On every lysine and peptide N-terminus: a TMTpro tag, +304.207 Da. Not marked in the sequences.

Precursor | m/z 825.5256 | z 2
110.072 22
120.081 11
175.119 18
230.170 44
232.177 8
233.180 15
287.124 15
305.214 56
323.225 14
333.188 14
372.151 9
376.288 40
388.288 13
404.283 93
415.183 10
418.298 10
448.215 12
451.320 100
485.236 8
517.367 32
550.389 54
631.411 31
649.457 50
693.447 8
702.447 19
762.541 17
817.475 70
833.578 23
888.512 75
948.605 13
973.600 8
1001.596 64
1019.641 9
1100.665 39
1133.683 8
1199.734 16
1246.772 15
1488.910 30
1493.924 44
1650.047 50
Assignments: [(451.320, "y1"), (550.389, "y2"), (649.457, "y3"), (762.541, "y4"), (833.578, "y5"), (948.605, "y6"), (1019.641, "y7"), (1133.683, "y8"), (1246.772, "y9"), (404.283, "b1"), (517.367, "b2"), (631.411, "b3"), (702.447, "b4"), (817.475, "b5"), (888.512, "b6"), (1001.596, "b7"), (1100.665, "b8"), (1199.734, "b9"), (376.288, "a1"), (973.600, "a7"), (1650.047, "prec"), (372.151, "int NADA"), (305.214, "whole tag")]
Call: VLNADAIVVK
Probability correct: 0.99
PTMs: only the fixed ones
Formula: C63[13C]14H134N14[15N]4O20
Precursor error: -0.4 ppm
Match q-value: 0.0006
Organism: Homo sapiens
Observed mass: 1649.037 Da
Specificity: one end was not made by the enzyme
Stretches of unproven order: none

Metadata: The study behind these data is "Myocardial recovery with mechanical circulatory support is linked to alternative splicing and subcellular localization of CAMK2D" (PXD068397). The origin of the sample is Homo sapiens. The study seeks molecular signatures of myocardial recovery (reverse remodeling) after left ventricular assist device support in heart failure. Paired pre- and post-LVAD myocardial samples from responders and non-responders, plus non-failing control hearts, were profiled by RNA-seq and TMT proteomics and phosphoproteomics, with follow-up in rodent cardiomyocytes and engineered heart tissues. Proteins were digested with trypsin. Instrument of acquisition: Q Exactive HF-X. The software merged each recognised isotope cluster into one peak at charge 1.